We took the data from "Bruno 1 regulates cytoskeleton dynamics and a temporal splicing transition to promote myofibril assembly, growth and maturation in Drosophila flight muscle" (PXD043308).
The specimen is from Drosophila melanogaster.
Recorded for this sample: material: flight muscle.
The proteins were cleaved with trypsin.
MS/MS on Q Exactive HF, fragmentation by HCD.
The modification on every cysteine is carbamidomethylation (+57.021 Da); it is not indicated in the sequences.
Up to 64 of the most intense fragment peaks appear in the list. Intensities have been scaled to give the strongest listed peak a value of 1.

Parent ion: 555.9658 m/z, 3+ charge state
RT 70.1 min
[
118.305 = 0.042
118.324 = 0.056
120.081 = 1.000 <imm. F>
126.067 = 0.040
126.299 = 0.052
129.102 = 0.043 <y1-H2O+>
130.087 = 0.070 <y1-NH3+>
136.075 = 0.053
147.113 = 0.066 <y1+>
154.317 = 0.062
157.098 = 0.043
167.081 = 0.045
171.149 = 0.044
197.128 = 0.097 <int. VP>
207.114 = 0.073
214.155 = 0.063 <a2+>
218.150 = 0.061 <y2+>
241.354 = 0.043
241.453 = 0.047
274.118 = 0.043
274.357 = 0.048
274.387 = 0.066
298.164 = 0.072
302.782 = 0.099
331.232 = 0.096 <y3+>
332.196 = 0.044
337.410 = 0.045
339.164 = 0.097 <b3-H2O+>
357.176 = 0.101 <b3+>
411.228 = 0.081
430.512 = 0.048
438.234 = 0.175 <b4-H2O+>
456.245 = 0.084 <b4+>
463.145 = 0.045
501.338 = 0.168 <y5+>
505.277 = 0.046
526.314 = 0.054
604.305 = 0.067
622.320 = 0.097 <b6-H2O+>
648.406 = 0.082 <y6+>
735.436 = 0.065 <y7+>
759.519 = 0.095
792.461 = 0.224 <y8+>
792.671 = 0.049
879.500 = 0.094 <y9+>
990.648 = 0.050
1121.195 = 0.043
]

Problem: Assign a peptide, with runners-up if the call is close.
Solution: QIDVPSFSGSFGILAK (confidence 0.99)

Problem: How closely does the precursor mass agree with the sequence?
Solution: The theoretical value, m/z 555.9664, yields a relative error of -1.1 ppm.